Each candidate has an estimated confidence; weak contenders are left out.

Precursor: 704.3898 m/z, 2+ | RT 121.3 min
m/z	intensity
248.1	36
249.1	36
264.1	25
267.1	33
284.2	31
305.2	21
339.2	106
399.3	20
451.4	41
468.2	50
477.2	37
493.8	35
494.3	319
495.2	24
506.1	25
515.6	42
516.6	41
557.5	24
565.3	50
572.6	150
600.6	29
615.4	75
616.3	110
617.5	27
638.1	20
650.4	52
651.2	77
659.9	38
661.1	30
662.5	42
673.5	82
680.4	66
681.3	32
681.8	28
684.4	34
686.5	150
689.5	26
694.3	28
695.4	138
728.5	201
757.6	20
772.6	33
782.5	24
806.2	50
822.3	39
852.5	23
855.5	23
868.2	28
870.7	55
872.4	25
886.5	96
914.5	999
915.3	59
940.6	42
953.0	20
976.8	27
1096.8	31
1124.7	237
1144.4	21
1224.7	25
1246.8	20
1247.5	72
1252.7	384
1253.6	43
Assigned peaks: 914.5 [b4], 1252.7 [b7], 494.3 [y4], 1124.7 [b6], 728.5 [b3], 695.4 [p-H2O++], 886.5 [a4], 615.4 [b2], 680.4 [y5], 915.3 [b4 isotope], 1253.6 [b7 isotope], 940.6 [y7], 267.1 [y2-NH3], 681.3 [y5 isotope], 284.2 [y2], 1224.7 [a7], 495.2 [y4 isotope]
Candidate sequences:
  (+304.21)-YFLWPLQH (confidence 0.99)
Precursor error: -1.5 ppm | Intensity explained: 58% | Protein: Ribosyldihydronicotinamide dehydrogenase [quinone] (Nqo2, Q9JI75) | Position in protein: 167-174 | Species: Mus musculus | Measured neutral mass: 1406.765 Da | Residues the ladder does not order: P5-L6

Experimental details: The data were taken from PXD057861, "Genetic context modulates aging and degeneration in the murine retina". This one is from Mus musculus. enzyme=trypsin. Data were collected with CID fragmentation on Orbitrap Eclipse. Low-resolution MS/MS; allow 0.5 m/z on fragment masses.